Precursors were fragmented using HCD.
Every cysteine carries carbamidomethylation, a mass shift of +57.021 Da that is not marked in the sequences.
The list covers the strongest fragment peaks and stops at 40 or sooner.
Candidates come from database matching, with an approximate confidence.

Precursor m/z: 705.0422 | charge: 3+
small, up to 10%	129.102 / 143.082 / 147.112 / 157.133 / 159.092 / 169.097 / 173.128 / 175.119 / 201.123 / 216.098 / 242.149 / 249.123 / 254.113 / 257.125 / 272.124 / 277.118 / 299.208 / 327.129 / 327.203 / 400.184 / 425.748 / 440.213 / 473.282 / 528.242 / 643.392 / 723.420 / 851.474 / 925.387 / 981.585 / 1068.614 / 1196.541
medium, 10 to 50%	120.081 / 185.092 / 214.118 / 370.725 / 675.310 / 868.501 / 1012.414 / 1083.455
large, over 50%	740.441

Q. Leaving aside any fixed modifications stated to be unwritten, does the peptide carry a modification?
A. Yes, the following: acetylation on the N-terminus.

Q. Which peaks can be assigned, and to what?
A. 175.119 (y1 +R), 473.282 (y4 +QVA), 643.392 (y6 +GL), 740.441 (y7 +P), 370.725 (y7(2+)), 868.501 (y8 +Q), 981.585 (y9 +L), 1068.614 (y10 +S), 185.092 (b2 +[Acetyl]-AA), 272.124 (b3 +S), 400.184 (b4 +Q), 528.242 (b5 +Q), 675.310 (b6 +F), 723.420 (y7-17), 851.474 (y8-17), 254.113 (b3-18), 173.128 (int SL-28), 201.123 (int SL), 216.098 (int SQ), 242.149 (int LQ), 257.125 (int QQ), 120.081 (imm F)

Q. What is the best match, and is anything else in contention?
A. [Acetyl]-AASQQFLEQSLQPGLQVAR
Estimated probability: 0.99

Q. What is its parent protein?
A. Forkhead box protein D4-like 3 (FOXD4L3, Q6VB84), residues 45 to 63; the same sequence is also encoded elsewhere (other genes: 2).